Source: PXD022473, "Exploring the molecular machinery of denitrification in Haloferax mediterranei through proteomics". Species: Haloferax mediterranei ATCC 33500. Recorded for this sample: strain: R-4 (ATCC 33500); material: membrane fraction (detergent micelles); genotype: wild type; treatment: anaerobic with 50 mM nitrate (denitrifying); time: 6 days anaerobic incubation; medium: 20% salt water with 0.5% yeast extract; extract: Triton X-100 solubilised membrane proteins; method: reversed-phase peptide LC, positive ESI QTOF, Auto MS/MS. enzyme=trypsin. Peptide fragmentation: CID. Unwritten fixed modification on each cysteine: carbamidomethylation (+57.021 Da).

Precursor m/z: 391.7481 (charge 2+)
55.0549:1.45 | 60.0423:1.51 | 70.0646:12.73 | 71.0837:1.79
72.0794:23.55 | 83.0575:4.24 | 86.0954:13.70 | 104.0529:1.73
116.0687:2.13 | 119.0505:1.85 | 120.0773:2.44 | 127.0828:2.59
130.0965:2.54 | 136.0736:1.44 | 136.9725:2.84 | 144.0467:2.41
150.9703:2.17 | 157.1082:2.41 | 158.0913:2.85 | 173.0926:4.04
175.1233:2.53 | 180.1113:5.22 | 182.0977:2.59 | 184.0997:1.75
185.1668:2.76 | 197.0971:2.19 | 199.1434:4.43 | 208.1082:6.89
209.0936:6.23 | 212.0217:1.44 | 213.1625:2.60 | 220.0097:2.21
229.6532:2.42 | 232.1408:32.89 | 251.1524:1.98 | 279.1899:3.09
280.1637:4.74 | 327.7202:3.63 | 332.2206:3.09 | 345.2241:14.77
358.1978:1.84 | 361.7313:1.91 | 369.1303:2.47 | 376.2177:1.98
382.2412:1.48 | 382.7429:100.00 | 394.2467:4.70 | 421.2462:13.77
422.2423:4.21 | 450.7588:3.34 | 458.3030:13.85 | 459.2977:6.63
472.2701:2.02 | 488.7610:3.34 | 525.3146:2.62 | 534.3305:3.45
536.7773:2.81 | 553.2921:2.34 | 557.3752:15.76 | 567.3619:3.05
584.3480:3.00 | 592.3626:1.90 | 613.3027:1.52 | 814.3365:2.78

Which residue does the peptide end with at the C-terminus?
R, that is, arginine.

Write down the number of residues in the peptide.
7 residues long.

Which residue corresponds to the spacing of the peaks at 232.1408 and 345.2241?
Taking the difference yields 113.0833, in agreement with leucine or isoleucine (L/I), residue mass 113.0841.

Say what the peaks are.
immonium P at 70.0646; immonium V at 72.0794; immonium L/I at 86.0954; y1-H2O at 157.1082; y1-NH3 at 158.0913; b2-H2O at 208.1082; b2-NH3 at 209.0936; y2 at 232.1408; y5^2+ at 279.1899; y6^2+ at 327.7202; y3 at 345.2241; p-H2O^2+ at 382.7429; b4-NH3 at 421.2462; y4 at 458.3030; b5-NH3 at 534.3305; y5 at 557.3752

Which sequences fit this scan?
QPVLLGR (confidence 95%)

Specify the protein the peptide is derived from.
Ribonuclease J (rnj, I3R851), residues 268 to 274.